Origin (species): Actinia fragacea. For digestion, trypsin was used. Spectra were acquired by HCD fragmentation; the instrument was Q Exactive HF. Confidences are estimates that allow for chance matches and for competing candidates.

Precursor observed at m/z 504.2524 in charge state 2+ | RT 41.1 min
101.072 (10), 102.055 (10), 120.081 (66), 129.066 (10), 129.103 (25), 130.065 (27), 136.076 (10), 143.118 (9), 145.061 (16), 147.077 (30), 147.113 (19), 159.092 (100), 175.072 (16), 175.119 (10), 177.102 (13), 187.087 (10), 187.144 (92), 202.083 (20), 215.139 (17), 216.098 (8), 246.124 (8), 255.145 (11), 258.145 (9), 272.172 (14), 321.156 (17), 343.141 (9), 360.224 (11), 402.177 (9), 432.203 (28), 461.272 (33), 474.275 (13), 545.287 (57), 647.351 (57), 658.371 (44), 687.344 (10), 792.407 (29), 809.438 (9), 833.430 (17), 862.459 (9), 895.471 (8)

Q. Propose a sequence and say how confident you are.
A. SSWWTNVK
Est. probability: 99%

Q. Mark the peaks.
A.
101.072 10 ?
102.055 10 ?
120.081 66 ?
129.066 10 ?
129.103 25 y1-H2O
130.065 27 ?
136.076 10 ?
143.118 9 ?
145.061 16 ?
147.077 30 a2
147.113 19 y1
159.092 100 immonium W
175.072 16 b2
175.119 10 ?
177.102 13 ?
187.087 10 ?
187.144 92 ?
202.083 20 ?
215.139 17 ?
216.098 8 ?
246.124 8 ?
255.145 11 ?
258.145 9 ?
272.172 14 ?
321.156 17 ?
343.141 9 b3-H2O
360.224 11 y3
402.177 9 WTN internal
432.203 28 ?
461.272 33 y4
474.275 13 ?
545.287 57 ?
647.351 57 y5
658.371 44 ?
687.344 10 ?
792.407 29 ?
809.438 9 ?
833.430 17 y6
862.459 9 ?
895.471 8 ?

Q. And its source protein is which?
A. Aspartate aminotransferase, mitochondrial (LOC116288528, A0A6P8H6T5, Actinia tenebrosa), residues 26 to 33.

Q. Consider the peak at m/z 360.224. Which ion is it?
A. That's y3 at m/z 360.224, in other words the last 3 residues (NVK), charge 1+.

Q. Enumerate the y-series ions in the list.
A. y1, y3, y4, y5 and y6.